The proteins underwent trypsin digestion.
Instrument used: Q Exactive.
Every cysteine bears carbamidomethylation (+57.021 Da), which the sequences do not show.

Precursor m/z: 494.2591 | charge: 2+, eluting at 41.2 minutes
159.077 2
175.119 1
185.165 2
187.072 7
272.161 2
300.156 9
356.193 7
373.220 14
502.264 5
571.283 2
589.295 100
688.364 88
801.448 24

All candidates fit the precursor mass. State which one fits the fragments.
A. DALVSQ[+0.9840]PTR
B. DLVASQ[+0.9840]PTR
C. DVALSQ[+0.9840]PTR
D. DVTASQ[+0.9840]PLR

DALVSQ[+0.9840]PTR (A).

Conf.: 0.99
Peak labels:
159.077  a2
175.119  y1
187.072  b2
272.161  a3
300.156  b3
356.193  y3-NH3
373.220  y3
502.264  y4
571.283  y5-H2O
589.295  y5
688.364  y6
801.448  y7